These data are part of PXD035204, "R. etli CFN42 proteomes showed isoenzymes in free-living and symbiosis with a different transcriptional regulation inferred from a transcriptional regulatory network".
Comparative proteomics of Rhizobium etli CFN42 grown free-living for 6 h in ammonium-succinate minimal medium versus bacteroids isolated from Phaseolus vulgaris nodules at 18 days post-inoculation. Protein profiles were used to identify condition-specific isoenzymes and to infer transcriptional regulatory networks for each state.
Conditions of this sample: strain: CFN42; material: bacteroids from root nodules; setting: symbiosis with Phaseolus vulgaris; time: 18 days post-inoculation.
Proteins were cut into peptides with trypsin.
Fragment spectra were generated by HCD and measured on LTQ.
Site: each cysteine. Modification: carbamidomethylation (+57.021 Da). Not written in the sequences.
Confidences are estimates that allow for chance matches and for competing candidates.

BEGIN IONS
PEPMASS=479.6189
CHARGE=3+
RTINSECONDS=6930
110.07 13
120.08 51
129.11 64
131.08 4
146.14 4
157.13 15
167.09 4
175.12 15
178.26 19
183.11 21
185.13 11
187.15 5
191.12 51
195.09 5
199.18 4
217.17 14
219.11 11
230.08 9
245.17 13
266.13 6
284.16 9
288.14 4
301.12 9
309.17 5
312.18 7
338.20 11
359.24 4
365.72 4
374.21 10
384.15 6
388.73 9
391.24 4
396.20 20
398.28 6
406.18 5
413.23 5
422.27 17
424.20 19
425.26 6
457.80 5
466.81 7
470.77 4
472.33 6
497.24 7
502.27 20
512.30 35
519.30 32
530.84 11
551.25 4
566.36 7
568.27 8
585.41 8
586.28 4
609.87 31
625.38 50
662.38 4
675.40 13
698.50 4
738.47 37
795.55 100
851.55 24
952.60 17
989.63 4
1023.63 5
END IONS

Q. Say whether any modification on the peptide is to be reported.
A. Modifications to report: none.

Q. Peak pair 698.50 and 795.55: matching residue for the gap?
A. The separation is 97.05, consistent with proline (P) at residue mass 97.05.

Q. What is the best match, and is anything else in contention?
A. AFSAAGHPLLLIAR, 0.99

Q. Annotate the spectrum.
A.
mz,ion
175.12,y(1)
359.24,y(3)
472.33,y(4)
585.41,y(5)
698.50,y(6)
795.55,y(7)
398.28,y(7)(2+)
466.81,y(8)(2+)
989.63,y(9)
530.84,y(10)(2+)
566.36,y(11)(2+)
609.87,y(12)(2+)
219.11,b(2)
288.14,b(3)-H2O
191.12,a(2)
266.13,internal-AGH
110.07,Imm-H
120.08,Imm-F
Probably co-isolated: IADNATLILSLHR, charge 3, m/z 479.61; its peaks: b(2) 185.13, y(2) 312.18, y(3) 425.26, y(4) 512.30, b(6) 586.28, y(5) 625.38, y(6) 738.47, y(7) 851.55, y(8) 952.60, y(9) 1023.63